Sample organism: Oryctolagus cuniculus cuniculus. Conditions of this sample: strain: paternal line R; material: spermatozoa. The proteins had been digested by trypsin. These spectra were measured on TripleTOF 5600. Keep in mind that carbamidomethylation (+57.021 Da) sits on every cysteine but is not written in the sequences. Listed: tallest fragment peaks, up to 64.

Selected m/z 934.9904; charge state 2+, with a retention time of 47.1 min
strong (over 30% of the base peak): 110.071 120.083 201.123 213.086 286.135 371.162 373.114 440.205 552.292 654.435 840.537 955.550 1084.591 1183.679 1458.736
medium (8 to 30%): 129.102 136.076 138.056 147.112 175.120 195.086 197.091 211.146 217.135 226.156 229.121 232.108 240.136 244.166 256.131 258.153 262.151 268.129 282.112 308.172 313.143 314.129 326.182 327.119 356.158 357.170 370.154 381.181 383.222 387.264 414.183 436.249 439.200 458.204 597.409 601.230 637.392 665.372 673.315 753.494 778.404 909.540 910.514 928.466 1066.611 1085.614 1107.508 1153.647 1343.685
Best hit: LSLPDCVEDSVGPIVLR (confident)
Mods: only the fixed ones; Elemental formula: C81H137N21O27S; Monoisotopic mass: 1867.9713 Da; Protein: Integrin subunit alpha M (ITGAM, A0A5F9C476); Protein positions: 820-836; Protein's organism: Oryctolagus cuniculus; Observed mass: 1867.966 Da
Annotation:
- 175.120: y1
- 387.264: y3
- 597.409: y5
- 654.435: y6
- 753.494: y7
- 840.537: y8
- 955.550: y9
- 1084.591: y10
- 1183.679: y11
- 1343.685: y12
- 1458.736: y13
- 778.404: y14^2+
- 201.123: b2
- 637.392: y6-NH3
- 601.230: internal PDCVE